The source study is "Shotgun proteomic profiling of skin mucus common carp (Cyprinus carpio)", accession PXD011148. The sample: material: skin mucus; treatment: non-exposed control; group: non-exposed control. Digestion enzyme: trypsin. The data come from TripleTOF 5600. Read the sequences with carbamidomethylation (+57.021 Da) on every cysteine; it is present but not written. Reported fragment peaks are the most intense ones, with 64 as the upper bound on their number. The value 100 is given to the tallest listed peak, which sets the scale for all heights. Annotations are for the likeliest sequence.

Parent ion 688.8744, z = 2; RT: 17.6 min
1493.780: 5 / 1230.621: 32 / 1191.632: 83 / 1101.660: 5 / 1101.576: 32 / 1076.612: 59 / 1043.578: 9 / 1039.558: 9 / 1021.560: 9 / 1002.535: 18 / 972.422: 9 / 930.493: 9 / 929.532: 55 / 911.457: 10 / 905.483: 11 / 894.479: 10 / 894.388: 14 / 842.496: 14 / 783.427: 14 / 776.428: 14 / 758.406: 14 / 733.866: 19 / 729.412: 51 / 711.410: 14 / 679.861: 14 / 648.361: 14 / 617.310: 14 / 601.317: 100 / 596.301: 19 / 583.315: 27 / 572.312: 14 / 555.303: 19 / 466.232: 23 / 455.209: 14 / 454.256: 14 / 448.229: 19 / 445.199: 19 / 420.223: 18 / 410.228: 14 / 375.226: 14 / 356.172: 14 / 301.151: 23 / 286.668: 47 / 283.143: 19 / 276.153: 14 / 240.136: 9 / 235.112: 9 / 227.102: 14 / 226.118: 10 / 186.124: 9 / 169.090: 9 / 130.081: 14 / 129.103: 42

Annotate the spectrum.
mz,ion
129.103,y1-H2O
186.124,b2
227.102,int(PE)
276.153,y2
283.143,b3-H2O
301.151,b3
375.226,y3
583.315,y5-H2O
601.317,y5
679.861,precursor-H2O^2+
711.410,y6-H2O
729.412,y6
758.406,b7-H2O
776.428,b7
842.496,y7
929.532,y8
1002.535,b9
1076.612,y9
1101.576,b10
1191.632,y10
1230.621,b11

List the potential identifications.
1. GKDFSIKPEVEK (99%)

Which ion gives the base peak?
Peak at m/z 601.317, assigned y5: the last 5 residues (PEVEK), charge 1+.

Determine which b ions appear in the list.
b2, b3, b7, b9, b10 and b11.

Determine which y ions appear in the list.
y2, y3, y5, y6, y7, y8, y9 and y10.